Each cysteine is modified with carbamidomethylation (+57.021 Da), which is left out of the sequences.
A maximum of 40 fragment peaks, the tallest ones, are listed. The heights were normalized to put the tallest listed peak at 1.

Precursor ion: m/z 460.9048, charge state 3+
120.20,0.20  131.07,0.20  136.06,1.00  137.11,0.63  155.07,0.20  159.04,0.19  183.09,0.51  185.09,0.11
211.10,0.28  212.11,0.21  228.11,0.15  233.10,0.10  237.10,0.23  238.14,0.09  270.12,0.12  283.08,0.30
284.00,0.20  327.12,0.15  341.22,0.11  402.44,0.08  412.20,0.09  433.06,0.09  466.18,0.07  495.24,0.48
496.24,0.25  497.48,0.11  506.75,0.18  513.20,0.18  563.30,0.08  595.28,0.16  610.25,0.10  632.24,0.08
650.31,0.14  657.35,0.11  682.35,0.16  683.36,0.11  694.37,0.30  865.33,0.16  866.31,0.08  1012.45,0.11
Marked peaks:
- y1+, 155.07
- y2+, 270.12
- y2++, 136.06
- y4+, 412.20
- y5+, 513.20
- y6+, 650.31
- y8+, 865.33
- y8++, 433.06
- y9+, 1012.45
- y9++, 506.75
- y10++, 563.30
- b2+, 159.04
- b4++, 185.09
- y5-H2O+, 495.24
- y6-H2O+, 632.24
- a2+, 131.07
- a3+, 228.11
- y3+ or a4+, 341.22
- y8+ 13C, 866.31
Top candidate: ASPLFSQHTAADK[Label:13C(6)15N(2)] - 0.99
Modified residues: a heavy SILAC label on K13
Formula: C54[13C]6H93N15[15N]2O20
Calculated monoisotopic mass: 1379.6925 Da
Mass error: +0.1 ppm
Explained intensity: 46%
Cleavages seen: 9 of 12
From protein: Pre-rRNA-processing protein TSR1 homolog (TSR1, Q2NL82)
Location: 625-637
Stretches of unproven order: A1-S2, S6-Q7

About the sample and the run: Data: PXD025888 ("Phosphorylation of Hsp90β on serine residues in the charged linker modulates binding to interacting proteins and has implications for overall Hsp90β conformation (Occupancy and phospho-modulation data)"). Source species: Homo sapiens. For these measurements the instrument was Orbitrap Fusion. Fragment m/z values are accurate only to about 0.5.